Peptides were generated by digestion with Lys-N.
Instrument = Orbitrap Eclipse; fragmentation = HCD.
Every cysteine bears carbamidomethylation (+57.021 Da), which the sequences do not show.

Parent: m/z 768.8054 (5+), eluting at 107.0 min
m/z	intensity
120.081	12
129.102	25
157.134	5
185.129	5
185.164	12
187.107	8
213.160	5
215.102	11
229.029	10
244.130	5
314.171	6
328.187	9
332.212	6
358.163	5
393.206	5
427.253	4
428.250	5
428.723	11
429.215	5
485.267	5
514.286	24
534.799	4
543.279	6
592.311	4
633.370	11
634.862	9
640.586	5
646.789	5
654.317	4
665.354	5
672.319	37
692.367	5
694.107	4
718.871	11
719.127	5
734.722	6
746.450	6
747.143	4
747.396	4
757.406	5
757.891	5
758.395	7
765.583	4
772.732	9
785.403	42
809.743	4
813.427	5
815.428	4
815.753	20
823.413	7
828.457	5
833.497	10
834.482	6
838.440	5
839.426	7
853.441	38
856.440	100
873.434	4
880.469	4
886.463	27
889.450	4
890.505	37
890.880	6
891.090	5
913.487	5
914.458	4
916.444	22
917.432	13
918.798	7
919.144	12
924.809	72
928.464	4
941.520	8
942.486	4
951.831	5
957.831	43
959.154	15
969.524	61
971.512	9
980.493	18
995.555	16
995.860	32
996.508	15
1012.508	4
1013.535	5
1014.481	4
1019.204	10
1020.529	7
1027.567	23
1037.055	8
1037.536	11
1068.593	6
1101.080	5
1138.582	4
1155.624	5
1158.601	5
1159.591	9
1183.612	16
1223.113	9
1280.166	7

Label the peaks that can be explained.
| m/z | ion |
|---|---|
| 120.081 | imm(F) |
| 157.134 | LA-CO internal |
| 185.129 | LA internal |
| 185.164 | LV-CO internal |
| 187.107 | VD-CO internal |
| 213.160 | LV internal |
| 215.102 | VD internal |
| 244.130 | b2 |
| 314.171 | ELA internal |
| 328.187 | LVD internal |
| 358.163 | DEL internal |
| 393.206 | b7++ |
| 427.253 | ELAL internal |
| 428.250 | b4 |
| 428.723 | b8++ |
| 485.267 | b9++ |
| 514.286 | y9++ |
| 534.799 | b10++ |
| 543.279 | b5 |
| 592.311 | b11++ |
| 633.370 | y5 |
| 634.862 | y11++ |
| 654.317 | b6-H2O |
| 672.319 | b6 |
| 692.367 | y12++ |
| 746.450 | y6 |
| 757.406 | a7 |
| 757.891 | y13++ |
| 758.395 | y13++ isotope |
| 772.732 | y20+++ |
| 785.403 | b7 |
| 815.753 | y21+++ |
| 823.413 | y14++ |
| 833.497 | y7 |
| 838.440 | b8-H2O |
| 853.441 | y22+++ |
| 856.440 | b8 |
| 886.463 | y23+++ |
| 890.505 | y8 |
| 916.444 | y16++ |
| 924.809 | y24+++ |
| 957.831 | y25+++ |
| 969.524 | b9 |
| 980.493 | y17++ |
| 1019.204 | y27+++ |
| 1027.567 | y9 |
| 1068.593 | b10 |
| 1101.080 | y19++ |
| 1155.624 | y10 |
| 1158.601 | y20++ |
| 1183.612 | b11 |
| 1223.113 | y21++ |

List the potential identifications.
1) KDLADELALVDVIEDKLKGEMMDLQHGSLFLRTP - 99%